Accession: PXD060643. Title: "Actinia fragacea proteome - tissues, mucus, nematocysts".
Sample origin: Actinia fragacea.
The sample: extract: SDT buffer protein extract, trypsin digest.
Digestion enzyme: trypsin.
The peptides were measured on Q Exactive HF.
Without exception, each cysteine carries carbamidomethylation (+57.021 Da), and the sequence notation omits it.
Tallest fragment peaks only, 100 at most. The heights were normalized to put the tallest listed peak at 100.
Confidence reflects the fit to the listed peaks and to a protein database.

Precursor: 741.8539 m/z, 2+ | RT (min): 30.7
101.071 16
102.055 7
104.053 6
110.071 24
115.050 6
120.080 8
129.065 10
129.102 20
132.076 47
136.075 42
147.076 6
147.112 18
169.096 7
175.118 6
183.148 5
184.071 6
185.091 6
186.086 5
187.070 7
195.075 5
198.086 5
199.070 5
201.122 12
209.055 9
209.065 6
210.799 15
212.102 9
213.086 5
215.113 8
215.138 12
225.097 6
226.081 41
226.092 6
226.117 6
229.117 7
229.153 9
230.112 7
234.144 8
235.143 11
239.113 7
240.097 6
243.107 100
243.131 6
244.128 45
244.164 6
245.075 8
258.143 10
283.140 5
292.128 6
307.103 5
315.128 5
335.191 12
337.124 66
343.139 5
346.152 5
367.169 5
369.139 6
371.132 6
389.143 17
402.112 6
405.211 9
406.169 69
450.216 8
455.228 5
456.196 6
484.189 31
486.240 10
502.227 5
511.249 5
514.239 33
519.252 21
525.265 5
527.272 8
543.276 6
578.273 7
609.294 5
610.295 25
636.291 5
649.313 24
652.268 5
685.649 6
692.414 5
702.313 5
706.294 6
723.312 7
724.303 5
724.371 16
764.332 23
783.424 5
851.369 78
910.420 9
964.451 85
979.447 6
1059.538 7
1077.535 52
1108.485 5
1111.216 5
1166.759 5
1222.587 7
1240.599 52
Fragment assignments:
101.071: Q immonium
129.102: y1-H2O
136.075: Y immonium
147.112: y1
187.070: int. DA
201.122: int. LS
215.113: a2
225.097: b2-H2O
226.081: b2-NH3
234.144: y2
243.107: b2
292.128: int. QY
315.128: int. DAQ
335.191: y3
389.143: b3-NH3
405.211: int. QYL
406.169: b3
450.216: y4
502.227: b4-NH3
519.252: b4
578.273: y5
649.313: y6
764.332: y7
851.369: y8
964.451: y9
1077.535: y10
1222.587: y11-H2O
1240.599: y11
Best hit: NQYLLSDAQDTSK (confidence 0.99)
Molecular formula: C62H99N17O25
Explained intensity: 52%
Bonds covered: 11 of 12
Source protein: beta-N-acetylhexosaminidase (LOC116300351, A0A6P8IF06)
Specificity: one end was not made by the enzyme
Residues whose order the peaks leave open: N1-Q2